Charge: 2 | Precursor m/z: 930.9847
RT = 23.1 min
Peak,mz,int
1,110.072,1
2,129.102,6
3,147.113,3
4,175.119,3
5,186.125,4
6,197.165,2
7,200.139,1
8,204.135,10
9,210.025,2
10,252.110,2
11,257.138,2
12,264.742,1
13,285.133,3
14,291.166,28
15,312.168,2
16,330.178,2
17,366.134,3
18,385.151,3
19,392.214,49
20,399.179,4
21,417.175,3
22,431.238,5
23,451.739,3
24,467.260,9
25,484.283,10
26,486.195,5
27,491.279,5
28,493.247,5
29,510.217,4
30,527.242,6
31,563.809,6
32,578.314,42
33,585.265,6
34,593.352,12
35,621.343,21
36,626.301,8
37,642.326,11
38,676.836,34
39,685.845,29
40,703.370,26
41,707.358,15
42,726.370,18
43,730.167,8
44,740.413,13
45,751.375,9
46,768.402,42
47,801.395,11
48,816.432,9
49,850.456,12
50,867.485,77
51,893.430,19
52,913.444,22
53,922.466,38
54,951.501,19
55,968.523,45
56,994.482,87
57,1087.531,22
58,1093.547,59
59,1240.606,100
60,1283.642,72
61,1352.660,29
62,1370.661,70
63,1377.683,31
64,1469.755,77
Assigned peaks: {"147.11": "y1", "204.14": "y2", "291.17": "y3", "392.21": "y4", "491.28": "y5", "578.31": "y6", "707.36": "y7", "893.43": "y8", "994.48": "y9", "1093.55": "y10", "1240.61": "y11", "1377.68": "y12", "484.28": "b5", "621.34": "b6", "768.40": "b7", "867.49": "b8", "968.52": "b9", "1283.64": "b11", "642.33": "b11(2+)", "1370.66": "b12", "685.85": "b12(2+)", "1469.76": "b13", "129.10": "y1-H2O", "186.13": "y2-H2O", "801.40": "y15-H2O(2+)", "467.26": "b5-NH3", "751.38": "b7-NH3", "850.46": "b8-NH3", "951.50": "b9-NH3", "1352.66": "b12-H2O", "676.84": "b12-H2O(2+)", "726.37": "b13-H2O(2+)", "593.35": "a6", "740.41": "a7", "922.47": "prec-NH3(2+)", "252.11": "int NH", "257.14": "int HF-CO", "285.13": "int HF", "399.18": "int NHF", "417.18": "int TWE", "110.07": "H immonium"}
Match: KLGANHFVTWESVTSGK - 99%
Modified residues: none | Elemental formula: C84H129N23O25 | Intensity explained: 88% | Backbone bonds with an ion: 12 of 16 | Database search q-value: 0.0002 | Protein match: Enoyl reductase (ER) domain-containing protein (PPAR00522_LOCUS15430, A0A7S0VAU5) | Location: 290-306 | Order not fixed by the main ion series: K1-N5

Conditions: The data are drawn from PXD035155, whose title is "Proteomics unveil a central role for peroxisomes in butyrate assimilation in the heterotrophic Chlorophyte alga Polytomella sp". This sample is of Polytomella sp. SAG 198.80 origin. Sample details: strain: SAG 198.80; material: cells; medium: HBP medium with butyrate (1 gC/L); time: exponential growth phase. Protease: trypsin. Which instrument? Q Exactive HF.